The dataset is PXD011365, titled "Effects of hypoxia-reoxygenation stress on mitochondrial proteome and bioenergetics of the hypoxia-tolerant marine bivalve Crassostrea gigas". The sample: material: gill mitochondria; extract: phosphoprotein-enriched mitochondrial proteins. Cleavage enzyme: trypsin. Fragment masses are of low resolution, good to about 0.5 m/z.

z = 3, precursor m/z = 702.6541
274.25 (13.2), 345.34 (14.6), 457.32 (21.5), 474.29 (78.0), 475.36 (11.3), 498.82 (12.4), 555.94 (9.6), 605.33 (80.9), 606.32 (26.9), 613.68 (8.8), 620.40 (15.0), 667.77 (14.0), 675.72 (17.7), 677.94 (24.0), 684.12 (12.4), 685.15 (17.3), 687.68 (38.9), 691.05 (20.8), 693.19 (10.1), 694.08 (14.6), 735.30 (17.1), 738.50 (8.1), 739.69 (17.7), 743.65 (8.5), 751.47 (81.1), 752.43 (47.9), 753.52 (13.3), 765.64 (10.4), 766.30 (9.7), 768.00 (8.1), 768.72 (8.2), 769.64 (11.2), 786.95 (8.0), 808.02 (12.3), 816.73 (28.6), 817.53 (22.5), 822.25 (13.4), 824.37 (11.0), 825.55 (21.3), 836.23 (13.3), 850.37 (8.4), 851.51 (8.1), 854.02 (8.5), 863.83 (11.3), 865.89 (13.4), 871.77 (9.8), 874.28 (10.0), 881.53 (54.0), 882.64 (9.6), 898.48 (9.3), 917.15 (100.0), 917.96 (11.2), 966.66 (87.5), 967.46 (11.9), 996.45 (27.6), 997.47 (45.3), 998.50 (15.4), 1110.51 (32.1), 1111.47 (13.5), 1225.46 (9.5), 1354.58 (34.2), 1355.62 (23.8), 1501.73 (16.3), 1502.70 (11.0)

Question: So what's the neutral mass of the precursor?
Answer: By the relation M = (m/z − 1.00728) × 3, M is 2104.940 Da.

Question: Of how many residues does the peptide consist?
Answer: Number of residues: 18.

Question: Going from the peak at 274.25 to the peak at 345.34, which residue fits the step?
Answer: A difference of 71.09 is observed; it matches alanine (A), residue mass 71.04.

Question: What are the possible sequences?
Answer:
* ATGQVYDDFIDEFMEAVR, 99%

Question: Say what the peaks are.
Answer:
mz,ion
274.25,y2 +VR
345.34,y3 +A
474.29,y4 +E
605.33,y5 +M
752.43,y6 +F
996.45,y8 +DE
498.82,y8²⁺
825.55,y13²⁺
457.32,b5
620.40,b6 +Y
850.37,b8 +DD
997.47,b9 +F
1110.51,b10 +I
555.94,b10²⁺
1225.46,b11 +D
1354.58,b12 +E
1501.73,b13 +F
751.47,b13²⁺
917.15,b16²⁺ +MEA
966.66,b17²⁺ +V
865.89,y14-H2O²⁺
808.02,b14-H2O²⁺
881.53,y7 or b15²⁺
475.36,y4 M+1
606.32,y5 M+1
753.52,y6 M+1
998.50,b9 M+1
1111.47,b10 M+1
1355.62,b12 M+1
1502.70,b13 M+1